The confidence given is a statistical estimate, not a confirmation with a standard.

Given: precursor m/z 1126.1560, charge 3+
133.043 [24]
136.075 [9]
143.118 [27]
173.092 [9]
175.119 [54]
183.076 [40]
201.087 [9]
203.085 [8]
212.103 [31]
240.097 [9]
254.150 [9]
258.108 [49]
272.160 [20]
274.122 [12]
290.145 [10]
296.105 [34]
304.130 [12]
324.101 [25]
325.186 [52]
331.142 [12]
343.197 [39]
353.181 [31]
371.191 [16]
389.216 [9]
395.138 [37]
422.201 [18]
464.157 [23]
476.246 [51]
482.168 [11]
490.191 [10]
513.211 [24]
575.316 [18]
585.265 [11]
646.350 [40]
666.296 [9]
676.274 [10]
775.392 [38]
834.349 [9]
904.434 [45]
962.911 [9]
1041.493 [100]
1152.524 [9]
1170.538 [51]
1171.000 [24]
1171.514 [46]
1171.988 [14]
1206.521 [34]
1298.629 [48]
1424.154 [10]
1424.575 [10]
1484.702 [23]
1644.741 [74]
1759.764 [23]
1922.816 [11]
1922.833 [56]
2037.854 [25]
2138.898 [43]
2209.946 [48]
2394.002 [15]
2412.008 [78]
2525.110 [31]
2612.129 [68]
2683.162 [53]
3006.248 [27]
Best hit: EAGIC(cam)YASIAMATDYDC(cam)WKEHEEAVSVDR
Match probability: 99%
Mods: carbamidomethylation on C5 and carbamidomethylation on C17
Monoisotopic mass: 3375.4482 Da
Bonds covered: 26 of 28
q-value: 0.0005
Order not fixed by the main ion series: E1-A2, C5-Y6
Fragment ions: imm. C(cam) = 133.043, imm. Y = 136.075, a2 = 173.092, y1 = 175.119, b2-H2O = 183.076, b2 = 201.087, internal-AM = 203.085, b3-H2O = 240.097, internal-ASI-H2O = 254.150, b3 = 258.108, internal-ASI = 272.160, internal-IC(cam) = 274.122, y2 = 290.145, internal-C(cam)Y-CO = 296.105, internal-MAT = 304.130, internal-C(cam)Y = 324.101, internal-GIC(cam) = 331.142, a4 = 343.197, b4-H2O = 353.181, b4 = 371.191, y3 = 389.216, internal-C(cam)YA = 395.138, y4 = 476.246, internal-C(cam)YAS = 482.168, b5-H2O = 513.211, y5 = 575.316, y6 = 646.350, b6-H2O = 676.274, y7 = 775.392, b8-H2O = 834.349, y8 = 904.434, y9 = 1041.493, y10-H2O = 1152.524, y10 = 1170.538, y19^2+ = 1171.000, y20^2+ = 1206.521, y11 = 1298.629, y12 = 1484.702, y13 = 1644.741, y14 = 1759.764, y15 = 1922.833, y16 = 2037.854, y17 = 2138.898, y18 = 2209.946, y20-H2O = 2394.002, y20 = 2412.008, y21 = 2525.110, y22 = 2612.129, y23 = 2683.162, y25 = 3006.248

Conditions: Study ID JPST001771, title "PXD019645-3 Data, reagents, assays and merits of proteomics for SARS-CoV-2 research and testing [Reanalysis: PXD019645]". Sample conditions: material: cells. Protease used: trypsin. Recorded on Orbitrap Fusion Lumos.